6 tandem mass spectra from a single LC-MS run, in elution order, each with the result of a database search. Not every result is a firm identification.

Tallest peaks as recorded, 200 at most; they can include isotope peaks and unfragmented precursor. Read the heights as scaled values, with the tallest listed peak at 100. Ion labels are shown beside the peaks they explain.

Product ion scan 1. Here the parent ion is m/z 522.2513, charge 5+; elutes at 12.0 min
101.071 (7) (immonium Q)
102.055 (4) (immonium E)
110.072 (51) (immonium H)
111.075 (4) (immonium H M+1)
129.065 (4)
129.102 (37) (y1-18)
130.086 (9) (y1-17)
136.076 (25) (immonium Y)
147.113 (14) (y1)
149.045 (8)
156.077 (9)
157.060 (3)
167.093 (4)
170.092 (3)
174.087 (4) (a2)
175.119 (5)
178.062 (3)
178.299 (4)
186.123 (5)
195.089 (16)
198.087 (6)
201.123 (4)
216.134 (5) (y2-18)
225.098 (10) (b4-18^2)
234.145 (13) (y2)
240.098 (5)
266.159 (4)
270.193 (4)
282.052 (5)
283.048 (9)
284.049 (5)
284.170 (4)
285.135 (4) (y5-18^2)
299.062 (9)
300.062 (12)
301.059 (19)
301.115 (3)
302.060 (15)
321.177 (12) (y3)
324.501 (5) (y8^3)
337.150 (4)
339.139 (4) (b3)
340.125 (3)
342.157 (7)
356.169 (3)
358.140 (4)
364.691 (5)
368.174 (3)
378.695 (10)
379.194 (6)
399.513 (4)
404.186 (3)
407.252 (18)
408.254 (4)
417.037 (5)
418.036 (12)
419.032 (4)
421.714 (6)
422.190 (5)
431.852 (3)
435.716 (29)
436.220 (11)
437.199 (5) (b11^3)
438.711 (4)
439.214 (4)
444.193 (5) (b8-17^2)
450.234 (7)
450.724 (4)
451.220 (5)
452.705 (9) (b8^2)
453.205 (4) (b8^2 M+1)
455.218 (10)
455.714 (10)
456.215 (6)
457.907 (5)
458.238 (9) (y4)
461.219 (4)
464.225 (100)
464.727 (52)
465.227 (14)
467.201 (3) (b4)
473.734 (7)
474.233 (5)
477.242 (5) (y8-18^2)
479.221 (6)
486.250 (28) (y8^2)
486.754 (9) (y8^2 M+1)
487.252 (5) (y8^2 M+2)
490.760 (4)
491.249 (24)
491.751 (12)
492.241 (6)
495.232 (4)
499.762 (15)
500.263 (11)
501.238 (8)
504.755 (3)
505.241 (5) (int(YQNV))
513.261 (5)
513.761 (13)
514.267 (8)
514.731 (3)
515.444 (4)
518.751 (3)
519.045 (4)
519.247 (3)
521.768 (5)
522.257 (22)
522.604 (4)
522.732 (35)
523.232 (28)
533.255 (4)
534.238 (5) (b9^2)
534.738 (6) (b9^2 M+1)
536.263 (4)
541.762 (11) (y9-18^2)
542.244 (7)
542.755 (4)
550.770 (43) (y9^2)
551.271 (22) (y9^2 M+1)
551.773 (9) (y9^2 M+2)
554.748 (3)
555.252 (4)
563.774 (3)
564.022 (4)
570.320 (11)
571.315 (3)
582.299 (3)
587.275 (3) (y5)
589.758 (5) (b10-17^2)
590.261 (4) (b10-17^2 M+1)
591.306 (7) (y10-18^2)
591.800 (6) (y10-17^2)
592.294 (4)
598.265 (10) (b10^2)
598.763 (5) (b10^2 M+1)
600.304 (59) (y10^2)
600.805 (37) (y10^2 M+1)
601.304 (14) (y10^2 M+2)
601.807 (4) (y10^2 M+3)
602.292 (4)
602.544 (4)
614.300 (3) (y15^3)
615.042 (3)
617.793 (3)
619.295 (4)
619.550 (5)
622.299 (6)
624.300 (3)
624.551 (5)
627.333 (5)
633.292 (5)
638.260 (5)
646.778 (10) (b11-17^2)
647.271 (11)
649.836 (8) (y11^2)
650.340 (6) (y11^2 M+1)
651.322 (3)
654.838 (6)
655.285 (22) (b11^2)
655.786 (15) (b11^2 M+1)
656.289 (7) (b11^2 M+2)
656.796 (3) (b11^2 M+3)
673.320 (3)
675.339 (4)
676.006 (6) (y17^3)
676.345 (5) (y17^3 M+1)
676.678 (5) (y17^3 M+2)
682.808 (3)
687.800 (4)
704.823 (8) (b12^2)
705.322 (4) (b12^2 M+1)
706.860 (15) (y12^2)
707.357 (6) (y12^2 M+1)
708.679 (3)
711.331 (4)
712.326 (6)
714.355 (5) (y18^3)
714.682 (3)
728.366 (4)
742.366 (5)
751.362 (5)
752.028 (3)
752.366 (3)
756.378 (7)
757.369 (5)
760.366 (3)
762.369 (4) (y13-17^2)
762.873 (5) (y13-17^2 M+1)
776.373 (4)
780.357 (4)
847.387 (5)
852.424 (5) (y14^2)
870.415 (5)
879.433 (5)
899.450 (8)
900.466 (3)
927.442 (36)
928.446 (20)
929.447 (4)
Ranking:
1. NSHQN[Deamidated]KGHYQNVVEVREEHSSK: 50%
2. NSHQ[Deamidated]NKGHYQNVVEVREEHSSK: 30%
3. N[Deamidated]SHQNKGHYQNVVEVREEHSSK: 15%

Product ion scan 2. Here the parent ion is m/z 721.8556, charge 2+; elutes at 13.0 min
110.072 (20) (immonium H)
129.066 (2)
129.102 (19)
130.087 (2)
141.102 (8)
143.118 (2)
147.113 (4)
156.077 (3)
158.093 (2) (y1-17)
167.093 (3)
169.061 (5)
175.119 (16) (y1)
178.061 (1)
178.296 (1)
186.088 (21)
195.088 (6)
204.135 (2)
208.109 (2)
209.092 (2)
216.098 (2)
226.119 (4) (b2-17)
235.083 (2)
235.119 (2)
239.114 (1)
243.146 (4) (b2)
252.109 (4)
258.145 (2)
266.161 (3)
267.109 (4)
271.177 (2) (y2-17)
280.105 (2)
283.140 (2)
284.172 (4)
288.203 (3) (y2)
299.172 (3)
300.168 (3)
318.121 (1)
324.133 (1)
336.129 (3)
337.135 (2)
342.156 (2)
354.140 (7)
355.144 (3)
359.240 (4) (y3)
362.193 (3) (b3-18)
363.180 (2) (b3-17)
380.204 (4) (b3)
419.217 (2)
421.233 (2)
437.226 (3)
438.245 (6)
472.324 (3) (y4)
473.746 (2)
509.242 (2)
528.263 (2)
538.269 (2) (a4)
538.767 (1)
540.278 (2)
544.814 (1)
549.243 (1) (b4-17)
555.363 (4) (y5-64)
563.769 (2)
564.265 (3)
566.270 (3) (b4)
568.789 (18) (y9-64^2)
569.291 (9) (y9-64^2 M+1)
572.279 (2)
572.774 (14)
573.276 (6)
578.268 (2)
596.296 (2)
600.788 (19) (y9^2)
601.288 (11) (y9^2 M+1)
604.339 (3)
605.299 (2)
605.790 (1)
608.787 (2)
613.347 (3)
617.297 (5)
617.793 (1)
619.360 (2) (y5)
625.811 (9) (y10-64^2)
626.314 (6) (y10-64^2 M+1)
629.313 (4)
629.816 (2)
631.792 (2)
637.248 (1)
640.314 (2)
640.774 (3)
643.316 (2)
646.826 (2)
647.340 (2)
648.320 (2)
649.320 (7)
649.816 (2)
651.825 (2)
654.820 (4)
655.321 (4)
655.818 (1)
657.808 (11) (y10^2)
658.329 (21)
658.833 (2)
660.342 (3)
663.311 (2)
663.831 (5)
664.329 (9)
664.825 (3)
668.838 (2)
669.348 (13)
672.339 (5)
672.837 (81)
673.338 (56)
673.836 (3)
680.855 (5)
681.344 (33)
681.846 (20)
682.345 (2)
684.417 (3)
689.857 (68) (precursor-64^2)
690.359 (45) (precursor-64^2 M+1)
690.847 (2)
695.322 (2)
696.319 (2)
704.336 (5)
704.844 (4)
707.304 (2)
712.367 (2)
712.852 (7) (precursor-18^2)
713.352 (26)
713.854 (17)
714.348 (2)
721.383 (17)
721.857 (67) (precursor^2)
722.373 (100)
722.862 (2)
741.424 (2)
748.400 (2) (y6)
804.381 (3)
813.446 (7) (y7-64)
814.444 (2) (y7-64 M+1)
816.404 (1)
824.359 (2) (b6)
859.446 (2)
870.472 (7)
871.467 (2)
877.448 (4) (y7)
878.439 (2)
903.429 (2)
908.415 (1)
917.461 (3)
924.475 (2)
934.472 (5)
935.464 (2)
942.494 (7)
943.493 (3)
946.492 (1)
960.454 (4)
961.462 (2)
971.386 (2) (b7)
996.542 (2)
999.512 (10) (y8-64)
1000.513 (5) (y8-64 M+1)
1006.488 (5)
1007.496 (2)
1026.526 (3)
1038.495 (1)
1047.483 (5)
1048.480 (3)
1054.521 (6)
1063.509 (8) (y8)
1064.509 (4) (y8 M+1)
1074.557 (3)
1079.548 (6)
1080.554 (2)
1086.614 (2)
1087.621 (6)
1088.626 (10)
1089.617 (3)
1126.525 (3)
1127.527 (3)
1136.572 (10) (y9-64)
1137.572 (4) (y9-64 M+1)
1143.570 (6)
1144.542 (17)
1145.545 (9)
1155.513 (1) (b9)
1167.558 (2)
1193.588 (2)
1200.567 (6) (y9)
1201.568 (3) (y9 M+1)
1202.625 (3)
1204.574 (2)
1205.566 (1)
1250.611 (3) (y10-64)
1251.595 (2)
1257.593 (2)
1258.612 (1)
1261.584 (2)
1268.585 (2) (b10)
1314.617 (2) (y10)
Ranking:
1. KNHE[Carbamidomethyl]EEM[Oxidation]LALR: 55%
2. KNHEE[Carbamidomethyl]EM[Oxidation]LALR: 10%
3. KNH[Carbamidomethyl]EEEM[Oxidation]LALR: 5%

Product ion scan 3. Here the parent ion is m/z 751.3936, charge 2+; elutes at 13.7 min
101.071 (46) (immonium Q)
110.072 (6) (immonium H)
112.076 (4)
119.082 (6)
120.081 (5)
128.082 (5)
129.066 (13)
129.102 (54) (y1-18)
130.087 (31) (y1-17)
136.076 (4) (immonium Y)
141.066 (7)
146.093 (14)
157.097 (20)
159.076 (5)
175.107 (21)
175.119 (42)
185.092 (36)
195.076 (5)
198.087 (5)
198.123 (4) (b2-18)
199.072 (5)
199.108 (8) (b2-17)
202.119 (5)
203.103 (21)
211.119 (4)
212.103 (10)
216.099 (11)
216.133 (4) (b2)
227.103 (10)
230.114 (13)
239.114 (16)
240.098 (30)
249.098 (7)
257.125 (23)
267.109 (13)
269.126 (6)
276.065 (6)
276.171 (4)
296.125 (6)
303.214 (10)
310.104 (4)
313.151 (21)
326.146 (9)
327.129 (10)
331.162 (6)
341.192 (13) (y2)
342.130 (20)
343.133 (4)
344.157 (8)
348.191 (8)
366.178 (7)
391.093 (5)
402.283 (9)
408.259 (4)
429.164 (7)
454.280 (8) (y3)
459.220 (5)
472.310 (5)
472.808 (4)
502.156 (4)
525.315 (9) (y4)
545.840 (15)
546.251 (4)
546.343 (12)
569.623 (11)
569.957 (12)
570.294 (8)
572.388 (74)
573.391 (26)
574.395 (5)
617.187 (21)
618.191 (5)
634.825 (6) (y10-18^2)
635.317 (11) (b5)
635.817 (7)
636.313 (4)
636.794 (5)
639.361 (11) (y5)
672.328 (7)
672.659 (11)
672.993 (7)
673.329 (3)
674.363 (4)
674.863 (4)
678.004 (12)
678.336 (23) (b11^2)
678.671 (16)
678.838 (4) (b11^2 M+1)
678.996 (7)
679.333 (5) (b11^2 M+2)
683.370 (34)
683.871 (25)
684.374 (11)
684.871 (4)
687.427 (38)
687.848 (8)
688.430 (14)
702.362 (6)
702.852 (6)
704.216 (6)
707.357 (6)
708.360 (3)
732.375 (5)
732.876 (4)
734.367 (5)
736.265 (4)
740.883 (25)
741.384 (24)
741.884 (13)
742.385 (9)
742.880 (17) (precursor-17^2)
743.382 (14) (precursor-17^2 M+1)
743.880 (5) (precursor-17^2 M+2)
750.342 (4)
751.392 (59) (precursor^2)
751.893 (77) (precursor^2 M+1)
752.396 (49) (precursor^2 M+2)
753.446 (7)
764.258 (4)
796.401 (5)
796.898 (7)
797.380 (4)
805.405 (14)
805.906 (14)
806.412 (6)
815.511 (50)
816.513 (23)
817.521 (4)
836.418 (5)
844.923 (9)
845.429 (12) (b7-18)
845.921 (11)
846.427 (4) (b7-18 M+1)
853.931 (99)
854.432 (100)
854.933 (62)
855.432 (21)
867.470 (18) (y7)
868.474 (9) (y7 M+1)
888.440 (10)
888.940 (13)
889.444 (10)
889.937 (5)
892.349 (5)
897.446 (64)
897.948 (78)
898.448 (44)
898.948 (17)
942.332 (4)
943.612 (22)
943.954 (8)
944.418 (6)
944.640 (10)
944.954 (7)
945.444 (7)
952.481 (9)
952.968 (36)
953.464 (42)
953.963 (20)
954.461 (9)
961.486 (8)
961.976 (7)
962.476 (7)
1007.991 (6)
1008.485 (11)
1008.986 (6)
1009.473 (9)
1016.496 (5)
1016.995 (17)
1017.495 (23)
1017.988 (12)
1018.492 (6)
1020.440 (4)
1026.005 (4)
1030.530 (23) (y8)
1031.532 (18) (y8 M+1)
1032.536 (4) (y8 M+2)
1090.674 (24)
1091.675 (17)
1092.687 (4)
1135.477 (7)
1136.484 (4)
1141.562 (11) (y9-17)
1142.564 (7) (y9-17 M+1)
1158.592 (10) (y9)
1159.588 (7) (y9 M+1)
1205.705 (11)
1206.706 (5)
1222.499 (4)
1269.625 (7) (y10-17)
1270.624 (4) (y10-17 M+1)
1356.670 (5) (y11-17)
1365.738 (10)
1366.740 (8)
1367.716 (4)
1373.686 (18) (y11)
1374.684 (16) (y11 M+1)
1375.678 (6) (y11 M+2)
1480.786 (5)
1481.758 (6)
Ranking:
1. KSQQYDLNALH[Carbamidomethyl]K: 40%

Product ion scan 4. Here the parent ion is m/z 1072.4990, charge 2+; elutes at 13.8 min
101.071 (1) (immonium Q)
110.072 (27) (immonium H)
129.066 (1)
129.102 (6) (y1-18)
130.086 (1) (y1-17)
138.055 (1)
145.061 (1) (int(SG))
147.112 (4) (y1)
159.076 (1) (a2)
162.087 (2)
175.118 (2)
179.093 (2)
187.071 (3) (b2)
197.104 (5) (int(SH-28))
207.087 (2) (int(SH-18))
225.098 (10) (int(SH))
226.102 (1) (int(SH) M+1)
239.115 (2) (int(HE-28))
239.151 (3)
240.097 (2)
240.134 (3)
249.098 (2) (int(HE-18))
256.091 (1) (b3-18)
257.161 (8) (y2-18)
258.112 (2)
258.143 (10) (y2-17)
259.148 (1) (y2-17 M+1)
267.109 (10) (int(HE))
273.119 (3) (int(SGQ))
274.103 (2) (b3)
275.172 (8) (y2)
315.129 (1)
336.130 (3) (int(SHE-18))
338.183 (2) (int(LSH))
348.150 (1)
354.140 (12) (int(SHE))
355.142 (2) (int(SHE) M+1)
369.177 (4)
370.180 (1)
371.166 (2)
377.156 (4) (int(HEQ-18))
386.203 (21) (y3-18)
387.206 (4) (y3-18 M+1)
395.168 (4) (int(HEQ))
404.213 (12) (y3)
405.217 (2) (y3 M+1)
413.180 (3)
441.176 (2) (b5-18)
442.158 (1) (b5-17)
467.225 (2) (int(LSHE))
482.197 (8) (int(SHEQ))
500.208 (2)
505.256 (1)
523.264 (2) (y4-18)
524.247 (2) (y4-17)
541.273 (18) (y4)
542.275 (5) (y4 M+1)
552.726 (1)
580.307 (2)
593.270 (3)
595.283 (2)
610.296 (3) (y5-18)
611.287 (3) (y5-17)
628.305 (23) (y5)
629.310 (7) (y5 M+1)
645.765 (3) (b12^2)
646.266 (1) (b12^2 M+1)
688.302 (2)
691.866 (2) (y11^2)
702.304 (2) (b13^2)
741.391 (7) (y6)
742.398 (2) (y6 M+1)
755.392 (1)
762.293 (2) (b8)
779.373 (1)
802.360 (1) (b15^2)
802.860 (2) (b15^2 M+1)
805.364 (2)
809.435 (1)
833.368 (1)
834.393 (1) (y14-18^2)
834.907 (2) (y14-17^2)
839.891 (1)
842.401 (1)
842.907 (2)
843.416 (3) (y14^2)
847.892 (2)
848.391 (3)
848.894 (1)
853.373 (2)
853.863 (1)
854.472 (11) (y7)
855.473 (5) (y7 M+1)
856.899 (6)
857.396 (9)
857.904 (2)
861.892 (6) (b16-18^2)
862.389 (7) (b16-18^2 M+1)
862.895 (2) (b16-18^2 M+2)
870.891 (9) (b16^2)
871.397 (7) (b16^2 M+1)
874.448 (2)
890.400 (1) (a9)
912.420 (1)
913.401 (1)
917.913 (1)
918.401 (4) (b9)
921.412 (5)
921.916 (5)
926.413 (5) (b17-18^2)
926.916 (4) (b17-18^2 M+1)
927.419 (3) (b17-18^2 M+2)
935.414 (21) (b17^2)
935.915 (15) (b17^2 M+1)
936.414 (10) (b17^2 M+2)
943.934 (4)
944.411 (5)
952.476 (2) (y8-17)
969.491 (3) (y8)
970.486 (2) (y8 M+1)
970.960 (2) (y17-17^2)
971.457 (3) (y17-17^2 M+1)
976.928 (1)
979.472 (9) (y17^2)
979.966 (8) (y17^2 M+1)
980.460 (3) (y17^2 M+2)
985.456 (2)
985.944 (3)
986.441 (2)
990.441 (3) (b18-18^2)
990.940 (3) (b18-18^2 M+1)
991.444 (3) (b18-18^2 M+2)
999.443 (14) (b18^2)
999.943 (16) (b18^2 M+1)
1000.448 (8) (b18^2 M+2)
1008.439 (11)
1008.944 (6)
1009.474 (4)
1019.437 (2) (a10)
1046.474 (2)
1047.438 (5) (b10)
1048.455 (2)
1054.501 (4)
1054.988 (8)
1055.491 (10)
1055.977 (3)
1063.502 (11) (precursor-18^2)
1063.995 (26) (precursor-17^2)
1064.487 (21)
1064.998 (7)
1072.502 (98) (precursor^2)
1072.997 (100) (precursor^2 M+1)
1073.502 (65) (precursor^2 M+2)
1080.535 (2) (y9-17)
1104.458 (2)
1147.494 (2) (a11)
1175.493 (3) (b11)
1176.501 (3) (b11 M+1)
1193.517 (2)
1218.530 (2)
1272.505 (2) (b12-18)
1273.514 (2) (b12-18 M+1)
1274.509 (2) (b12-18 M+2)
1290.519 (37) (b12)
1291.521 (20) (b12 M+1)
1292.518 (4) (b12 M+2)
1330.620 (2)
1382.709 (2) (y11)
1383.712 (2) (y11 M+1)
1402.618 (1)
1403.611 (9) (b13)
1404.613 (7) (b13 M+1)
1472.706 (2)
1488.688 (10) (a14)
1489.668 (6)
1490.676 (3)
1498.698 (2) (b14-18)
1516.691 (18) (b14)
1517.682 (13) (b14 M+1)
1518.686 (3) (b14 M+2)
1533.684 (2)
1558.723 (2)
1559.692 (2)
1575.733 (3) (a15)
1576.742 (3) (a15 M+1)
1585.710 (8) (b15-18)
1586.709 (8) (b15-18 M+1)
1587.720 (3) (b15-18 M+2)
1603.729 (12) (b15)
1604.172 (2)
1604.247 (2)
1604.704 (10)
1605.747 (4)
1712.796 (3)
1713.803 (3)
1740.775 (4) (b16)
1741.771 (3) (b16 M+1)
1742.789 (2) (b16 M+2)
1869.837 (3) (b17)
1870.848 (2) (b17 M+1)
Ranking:
1. GESGQSTN[Deamidated]REQDLLSHEQK: 70%
2. GESGQ[Deamidated]STNREQDLLSHEQK: 25%

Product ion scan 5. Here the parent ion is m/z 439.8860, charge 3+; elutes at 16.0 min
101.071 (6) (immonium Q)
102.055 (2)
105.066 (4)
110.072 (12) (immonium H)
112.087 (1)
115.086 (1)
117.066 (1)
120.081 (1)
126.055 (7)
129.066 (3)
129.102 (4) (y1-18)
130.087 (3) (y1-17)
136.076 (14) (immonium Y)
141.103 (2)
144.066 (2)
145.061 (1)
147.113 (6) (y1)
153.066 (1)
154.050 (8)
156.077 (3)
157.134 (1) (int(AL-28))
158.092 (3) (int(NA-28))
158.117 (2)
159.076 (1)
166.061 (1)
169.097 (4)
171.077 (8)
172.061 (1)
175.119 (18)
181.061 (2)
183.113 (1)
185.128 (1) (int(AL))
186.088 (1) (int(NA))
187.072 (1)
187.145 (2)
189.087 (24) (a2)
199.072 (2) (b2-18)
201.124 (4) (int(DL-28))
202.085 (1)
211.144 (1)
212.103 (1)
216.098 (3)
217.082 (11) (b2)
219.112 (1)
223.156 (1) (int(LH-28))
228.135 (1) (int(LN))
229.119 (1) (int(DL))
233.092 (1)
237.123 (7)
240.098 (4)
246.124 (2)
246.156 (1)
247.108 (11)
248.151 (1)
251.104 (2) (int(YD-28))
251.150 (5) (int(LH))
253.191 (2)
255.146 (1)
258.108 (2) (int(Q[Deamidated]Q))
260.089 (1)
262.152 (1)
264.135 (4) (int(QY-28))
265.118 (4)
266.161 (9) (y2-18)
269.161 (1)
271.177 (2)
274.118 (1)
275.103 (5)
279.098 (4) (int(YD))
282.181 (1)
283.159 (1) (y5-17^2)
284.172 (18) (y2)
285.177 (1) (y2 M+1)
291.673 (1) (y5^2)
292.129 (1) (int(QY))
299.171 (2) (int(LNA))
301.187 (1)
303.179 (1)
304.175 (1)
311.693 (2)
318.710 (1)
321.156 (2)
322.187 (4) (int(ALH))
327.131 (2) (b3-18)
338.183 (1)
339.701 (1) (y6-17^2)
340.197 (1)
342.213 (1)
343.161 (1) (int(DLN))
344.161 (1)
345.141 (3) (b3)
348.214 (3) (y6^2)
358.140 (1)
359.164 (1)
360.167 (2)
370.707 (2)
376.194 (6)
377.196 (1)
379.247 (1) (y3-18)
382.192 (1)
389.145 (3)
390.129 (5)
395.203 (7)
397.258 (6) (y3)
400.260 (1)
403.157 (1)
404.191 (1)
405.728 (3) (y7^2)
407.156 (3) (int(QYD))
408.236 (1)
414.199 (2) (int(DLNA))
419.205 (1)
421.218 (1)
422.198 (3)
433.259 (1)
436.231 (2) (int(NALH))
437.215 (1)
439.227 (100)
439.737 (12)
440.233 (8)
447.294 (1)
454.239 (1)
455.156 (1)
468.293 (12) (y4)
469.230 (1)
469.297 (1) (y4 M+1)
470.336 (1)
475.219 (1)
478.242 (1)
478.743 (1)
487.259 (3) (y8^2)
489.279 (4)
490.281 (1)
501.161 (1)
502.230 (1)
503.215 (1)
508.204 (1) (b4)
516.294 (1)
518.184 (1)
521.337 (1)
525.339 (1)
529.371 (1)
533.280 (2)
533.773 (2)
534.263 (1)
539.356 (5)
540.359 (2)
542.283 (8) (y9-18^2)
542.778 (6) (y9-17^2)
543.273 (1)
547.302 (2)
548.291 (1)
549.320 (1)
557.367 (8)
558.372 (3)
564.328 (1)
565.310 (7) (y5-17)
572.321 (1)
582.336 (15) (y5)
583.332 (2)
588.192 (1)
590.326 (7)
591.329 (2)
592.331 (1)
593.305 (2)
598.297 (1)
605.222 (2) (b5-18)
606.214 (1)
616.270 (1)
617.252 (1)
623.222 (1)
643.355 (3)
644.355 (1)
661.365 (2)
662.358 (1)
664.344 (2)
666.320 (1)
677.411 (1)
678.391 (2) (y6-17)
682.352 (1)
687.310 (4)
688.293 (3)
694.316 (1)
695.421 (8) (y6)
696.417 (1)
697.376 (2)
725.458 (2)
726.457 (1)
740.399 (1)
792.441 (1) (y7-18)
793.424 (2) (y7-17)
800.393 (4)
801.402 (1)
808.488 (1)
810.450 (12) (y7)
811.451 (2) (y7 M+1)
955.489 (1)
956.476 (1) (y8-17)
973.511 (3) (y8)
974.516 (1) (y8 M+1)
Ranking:
1. SQ[Deamidated]QYDLNALHK: 70%
2. SQQ[Deamidated]YDLNALHK: 30%

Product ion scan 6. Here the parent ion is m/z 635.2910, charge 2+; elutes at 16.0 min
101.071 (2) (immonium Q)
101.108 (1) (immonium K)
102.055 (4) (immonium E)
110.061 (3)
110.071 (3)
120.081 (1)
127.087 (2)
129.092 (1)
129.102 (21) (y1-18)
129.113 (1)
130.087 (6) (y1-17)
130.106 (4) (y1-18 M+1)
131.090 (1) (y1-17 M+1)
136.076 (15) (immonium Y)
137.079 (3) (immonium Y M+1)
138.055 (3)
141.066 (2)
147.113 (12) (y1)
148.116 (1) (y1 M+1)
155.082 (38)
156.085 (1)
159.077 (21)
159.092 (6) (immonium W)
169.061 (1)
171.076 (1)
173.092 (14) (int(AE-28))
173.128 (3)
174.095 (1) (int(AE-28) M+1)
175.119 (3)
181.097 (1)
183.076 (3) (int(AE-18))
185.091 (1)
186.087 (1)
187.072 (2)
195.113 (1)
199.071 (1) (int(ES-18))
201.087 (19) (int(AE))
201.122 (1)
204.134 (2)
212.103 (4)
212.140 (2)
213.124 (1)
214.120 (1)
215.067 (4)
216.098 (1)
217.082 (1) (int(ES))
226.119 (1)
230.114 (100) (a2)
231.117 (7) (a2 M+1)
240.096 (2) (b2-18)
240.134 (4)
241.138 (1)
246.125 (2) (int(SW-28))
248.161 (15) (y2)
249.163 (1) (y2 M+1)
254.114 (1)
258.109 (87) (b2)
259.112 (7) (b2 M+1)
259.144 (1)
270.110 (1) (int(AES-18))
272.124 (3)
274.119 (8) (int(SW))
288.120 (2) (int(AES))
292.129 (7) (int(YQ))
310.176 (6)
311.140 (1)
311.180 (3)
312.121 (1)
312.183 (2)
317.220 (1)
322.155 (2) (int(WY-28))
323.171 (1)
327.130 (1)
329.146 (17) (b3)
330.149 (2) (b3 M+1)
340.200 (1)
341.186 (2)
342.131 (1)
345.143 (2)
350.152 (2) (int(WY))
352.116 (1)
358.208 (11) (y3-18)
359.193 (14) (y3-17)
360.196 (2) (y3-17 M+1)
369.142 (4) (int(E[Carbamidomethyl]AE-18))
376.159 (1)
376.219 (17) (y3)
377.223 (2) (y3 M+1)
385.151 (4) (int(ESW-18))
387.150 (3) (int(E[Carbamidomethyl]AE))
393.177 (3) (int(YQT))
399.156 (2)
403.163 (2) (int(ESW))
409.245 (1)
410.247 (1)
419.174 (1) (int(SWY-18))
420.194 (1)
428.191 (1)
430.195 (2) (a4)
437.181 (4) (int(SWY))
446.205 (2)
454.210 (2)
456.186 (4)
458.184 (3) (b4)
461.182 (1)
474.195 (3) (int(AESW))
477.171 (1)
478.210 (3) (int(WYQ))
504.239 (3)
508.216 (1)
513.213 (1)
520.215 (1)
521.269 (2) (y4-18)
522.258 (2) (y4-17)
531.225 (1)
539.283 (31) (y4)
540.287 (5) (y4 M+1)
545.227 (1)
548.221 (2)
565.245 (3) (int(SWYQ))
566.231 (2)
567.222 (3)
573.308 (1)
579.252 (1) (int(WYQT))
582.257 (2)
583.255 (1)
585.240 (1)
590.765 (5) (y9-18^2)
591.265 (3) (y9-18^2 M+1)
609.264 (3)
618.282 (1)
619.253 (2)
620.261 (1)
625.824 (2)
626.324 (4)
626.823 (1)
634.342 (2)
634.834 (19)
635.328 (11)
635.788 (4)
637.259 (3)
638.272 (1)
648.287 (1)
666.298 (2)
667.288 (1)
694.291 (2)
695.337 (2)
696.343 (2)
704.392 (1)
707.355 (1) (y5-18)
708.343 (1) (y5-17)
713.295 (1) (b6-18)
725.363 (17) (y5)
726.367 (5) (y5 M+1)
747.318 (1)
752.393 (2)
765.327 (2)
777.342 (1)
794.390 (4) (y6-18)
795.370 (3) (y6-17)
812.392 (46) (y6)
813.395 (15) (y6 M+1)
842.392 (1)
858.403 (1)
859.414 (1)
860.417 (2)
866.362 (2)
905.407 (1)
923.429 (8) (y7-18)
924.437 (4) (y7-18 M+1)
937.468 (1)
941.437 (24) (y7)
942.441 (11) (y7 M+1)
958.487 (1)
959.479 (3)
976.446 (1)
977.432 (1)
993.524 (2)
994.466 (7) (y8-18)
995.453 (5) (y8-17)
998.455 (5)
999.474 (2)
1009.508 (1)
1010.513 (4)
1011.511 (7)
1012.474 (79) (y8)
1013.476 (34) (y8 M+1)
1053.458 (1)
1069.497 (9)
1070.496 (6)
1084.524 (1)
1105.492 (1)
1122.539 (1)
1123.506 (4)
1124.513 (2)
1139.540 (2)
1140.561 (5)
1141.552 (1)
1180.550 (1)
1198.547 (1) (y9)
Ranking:
1. AE[Carbamidomethyl]AESWYQTK: 65%

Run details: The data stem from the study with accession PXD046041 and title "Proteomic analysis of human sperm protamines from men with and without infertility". Sample species: Homo sapiens. Conditions of this sample: material: sperm; extract: acid-extracted protamines, gel bands of protamine 1 and 2. Protein cleavage by trypsin. Data were collected on Orbitrap Fusion Lumos.